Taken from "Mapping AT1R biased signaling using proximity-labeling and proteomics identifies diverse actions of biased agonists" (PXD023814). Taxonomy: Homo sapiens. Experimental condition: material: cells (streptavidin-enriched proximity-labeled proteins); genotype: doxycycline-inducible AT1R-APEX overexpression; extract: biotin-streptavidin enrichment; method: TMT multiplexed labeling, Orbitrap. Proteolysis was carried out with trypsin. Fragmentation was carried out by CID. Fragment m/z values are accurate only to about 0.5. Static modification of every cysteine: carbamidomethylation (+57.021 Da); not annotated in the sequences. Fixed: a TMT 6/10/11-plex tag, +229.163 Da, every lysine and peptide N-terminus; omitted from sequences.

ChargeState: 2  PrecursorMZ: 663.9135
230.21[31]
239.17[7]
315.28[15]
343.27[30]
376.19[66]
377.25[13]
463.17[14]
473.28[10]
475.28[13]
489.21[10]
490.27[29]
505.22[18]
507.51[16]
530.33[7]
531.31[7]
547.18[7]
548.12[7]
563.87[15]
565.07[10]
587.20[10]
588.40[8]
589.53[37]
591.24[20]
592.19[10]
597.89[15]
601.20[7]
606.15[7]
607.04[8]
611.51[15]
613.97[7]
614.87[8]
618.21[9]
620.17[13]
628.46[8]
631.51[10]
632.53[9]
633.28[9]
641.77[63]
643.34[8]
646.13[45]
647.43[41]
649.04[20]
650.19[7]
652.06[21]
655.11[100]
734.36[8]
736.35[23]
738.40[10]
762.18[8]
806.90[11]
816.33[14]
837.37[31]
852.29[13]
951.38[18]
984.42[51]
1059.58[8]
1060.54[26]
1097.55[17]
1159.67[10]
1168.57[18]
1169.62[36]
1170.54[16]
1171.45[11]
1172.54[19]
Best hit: LFTFNVK
ID confidence: confident
Alternatives: none in contention
PTMs: only the fixed ones
Monoisotopic mass: 1325.8113 Da
Precursor error: +0.9 ppm
Bond coverage: 6 of 6
Protein's organism: Homo sapiens
Measured neutral mass: 1325.812 Da
Peptide ends: one end was not made by the enzyme
Stretches of unproven order: none
Peaks accounted for:
* 315.28 = a1
* 343.27 = b1
* 376.19 = y1
* 377.25 = y1+i
* 475.28 = y2
* 490.27 = b2
* 591.24 = b3
* 592.19 = b3+i
* 655.11 = precursor-H2O²⁺
* 736.35 = y4
* 738.40 = b4
* 837.37 = y5
* 852.29 = b5
* 951.38 = b6
* 984.42 = y6